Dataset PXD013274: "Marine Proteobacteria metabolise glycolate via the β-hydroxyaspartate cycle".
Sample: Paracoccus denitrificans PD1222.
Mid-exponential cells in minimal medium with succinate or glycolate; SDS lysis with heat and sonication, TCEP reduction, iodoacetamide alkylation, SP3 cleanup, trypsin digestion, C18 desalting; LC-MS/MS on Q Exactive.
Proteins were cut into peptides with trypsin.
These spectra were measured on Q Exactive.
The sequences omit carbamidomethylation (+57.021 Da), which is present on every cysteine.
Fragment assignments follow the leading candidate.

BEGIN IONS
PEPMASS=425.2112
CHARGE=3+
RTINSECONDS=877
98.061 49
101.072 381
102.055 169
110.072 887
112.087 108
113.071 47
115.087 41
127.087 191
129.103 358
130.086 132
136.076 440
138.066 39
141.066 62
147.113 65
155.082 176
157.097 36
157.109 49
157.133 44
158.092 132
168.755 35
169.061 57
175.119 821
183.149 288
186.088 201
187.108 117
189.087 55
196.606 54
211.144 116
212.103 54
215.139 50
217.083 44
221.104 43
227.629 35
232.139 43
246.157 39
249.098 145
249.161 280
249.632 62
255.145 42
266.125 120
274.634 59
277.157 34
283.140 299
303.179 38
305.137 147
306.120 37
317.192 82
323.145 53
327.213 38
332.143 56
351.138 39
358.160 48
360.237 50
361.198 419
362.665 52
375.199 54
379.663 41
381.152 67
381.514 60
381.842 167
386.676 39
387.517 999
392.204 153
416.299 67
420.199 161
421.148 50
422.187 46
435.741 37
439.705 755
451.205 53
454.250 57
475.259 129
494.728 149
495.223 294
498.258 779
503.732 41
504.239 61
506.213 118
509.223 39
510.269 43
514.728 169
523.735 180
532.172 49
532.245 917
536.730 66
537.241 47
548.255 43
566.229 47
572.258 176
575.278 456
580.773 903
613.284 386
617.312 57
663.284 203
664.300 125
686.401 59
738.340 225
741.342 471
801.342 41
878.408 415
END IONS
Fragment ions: 175.119: y1, 361.198: y2, 498.258: y3, 249.632: y3++, 613.284: y4, 741.342: y5, 878.408: y6, 439.705: y6++, 503.732: y7++, 532.245: y8++, 580.773: y9++, 387.517: y9+++, 211.144: b2, 157.109: y1-H2O, 158.092: y1-NH3, 362.665: y5-NH3++, 494.728: y7-H2O++, 495.223: y7-NH3++, 523.735: y8-NH3++, 572.258: y9-NH3++, 183.149: a2, 127.087: internal PG-CO, 155.082: internal PG, 186.088: internal GQ, 266.125: internal QH, 283.140: internal PGQ, 323.145: internal GQH, 381.152: internal HQD, 420.199: internal PGQH, 451.205: internal GQHQ, 548.255: internal PGQHQ, 663.284: internal PGQHQD, 101.072: imm. Q, 110.072: imm. H, 112.087: imm. R-NH3
Interpretation: LPGQHQDHWR (prob. 99%)
Modified residues: none; Chemical formula: C56H80N20O15; Precursor error: +0.4 ppm; Matched intensity: 67%; Taxon: Paracoccus denitrificans; Precursor neutral mass: 1272.612 Da